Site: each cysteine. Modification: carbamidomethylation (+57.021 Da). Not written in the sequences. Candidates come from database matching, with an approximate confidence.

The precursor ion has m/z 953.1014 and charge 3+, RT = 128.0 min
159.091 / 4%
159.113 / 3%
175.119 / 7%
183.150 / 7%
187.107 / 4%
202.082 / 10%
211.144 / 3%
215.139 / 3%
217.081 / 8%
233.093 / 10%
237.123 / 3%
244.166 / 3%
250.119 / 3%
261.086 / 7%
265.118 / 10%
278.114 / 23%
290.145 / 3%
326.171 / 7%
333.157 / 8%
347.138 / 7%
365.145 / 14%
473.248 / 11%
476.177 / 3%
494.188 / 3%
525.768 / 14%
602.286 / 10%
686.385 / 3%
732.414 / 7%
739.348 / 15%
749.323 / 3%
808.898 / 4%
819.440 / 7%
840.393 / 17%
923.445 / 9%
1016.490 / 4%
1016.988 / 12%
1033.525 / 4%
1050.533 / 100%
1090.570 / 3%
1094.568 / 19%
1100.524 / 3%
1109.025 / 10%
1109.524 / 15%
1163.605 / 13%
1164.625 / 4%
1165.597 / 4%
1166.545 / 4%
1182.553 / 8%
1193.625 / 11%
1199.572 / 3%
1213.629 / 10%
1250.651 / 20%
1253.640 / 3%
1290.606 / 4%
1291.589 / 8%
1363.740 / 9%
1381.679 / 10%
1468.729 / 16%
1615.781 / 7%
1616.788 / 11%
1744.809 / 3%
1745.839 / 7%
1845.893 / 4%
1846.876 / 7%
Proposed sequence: YNSEFGQWTEFSMSLPLTHERPNS (confident)
PTMs: none; Chemical formula: C127H181N33O41S; Cleavages seen: 17 of 23; Source protein: histidine kinase (B9G79_00935, A0A1Z3N440); Protein's organism: Bdellovibrio bacteriovorus; Observed mass: 2856.282 Da; Residues whose order the peaks leave open: Y1-N2, G6-Q7, P16-L17, R21-S24
Annotation: {"immonium W": 159.091, "int LP-CO": 183.150, "y2-H2O": 202.082, "int LP": 211.144, "int LT": 215.139, "int SE": 217.081, "y4++": 237.123, "a2": 250.119, "b2-NH3": 261.086, "b2": 278.114, "int FGQ": 333.157, "b3-H2O": 347.138, "b3": 365.145, "y4": 473.248, "b4-H2O": 476.177, "b4": 494.188, "y9++": 525.768, "y5": 602.286, "y6": 739.348, "y7": 840.393, "y16++": 923.445, "y17++": 1016.490, "y9-NH3": 1033.525, "y9": 1050.533, "y19-NH3++": 1100.524, "y19++": 1109.025, "y19++ iso1": 1109.524, "y10": 1163.605, "y20++": 1182.553, "y11": 1250.651, "y22++": 1290.606, "y12": 1381.679, "y13": 1468.729, "y14": 1615.781, "y14 iso1": 1616.788, "y15": 1744.809, "y16": 1845.893}

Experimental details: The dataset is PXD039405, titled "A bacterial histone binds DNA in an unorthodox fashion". Sample details: organism: Bdellovibrio bacteriovorus; material: cells; extract: whole cell extract; method: Q Exactive, HCD, 120 min gradient. Cleaved with trypsin. Acquired with HCD fragmentation.